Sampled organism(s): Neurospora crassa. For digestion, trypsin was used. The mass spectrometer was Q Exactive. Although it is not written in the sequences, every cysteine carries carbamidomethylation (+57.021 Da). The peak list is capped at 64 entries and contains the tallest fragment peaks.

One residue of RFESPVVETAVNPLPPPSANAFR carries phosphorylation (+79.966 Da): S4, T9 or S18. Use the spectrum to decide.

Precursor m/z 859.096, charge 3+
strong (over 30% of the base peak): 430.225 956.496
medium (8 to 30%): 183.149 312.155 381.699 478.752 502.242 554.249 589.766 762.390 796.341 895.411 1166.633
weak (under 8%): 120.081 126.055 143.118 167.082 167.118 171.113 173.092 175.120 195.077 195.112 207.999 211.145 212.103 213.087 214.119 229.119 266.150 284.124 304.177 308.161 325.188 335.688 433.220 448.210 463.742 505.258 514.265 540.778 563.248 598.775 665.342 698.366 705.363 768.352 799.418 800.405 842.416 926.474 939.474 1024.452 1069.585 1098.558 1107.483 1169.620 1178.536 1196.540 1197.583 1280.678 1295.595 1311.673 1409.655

The site is S4, that is, RFES(+79.97)PVVETAVNPLPPPSANAFR. The ion evidence from b6 at 796.341, b7 at 895.411 and b8 at 1024.452 matches a modified S4 and not a modification on T9. y8²⁺ at 430.225, y9²⁺ at 478.752 and y9 at 956.496: consistent with S4, not with S18.

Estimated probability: 0.99
Interpreted peaks: 120.081 is immonium F, 143.118 is internal AV-CO, 167.118 is internal PP-CO, 171.113 is internal AV, 173.092 is internal TA, 175.120 is y1, 183.149 is internal PL-CO, 195.112 is internal PP, 211.145 is internal PL, 212.103 is internal NP, 214.119 is internal VN, 229.119 is internal VE, 304.177 is b2, 325.188 is internal NPL, 381.699 is y7²⁺, 430.225 is y8²⁺, 433.220 is b3, 448.210 is b7²⁺, 463.742 is b8-H3PO4²⁺, 478.752 is y9²⁺, 502.242 is b4-H3PO4, 514.265 is b9-H3PO4²⁺, 554.249 is b9-H2O²⁺, 563.248 is b9²⁺, 589.766 is b10-H2O²⁺, 598.775 is b10²⁺, 665.342 is y6, 698.366 is b6-H3PO4, 762.390 is y7, 796.341 is b6, 842.416 is y8-NH3, 895.411 is b7, 926.474 is b8-H3PO4, 939.474 is y9-NH3, 956.496 is y9, 1024.452 is b8, 1069.585 is y10, 1098.558 is b10-H3PO4, 1107.483 is b9-H2O, 1166.633 is y11, 1178.536 is b10-H2O, 1196.540 is b10, 1280.678 is y12, 1295.595 is b11, 1311.673 is b12-H3PO4, 1409.655 is b12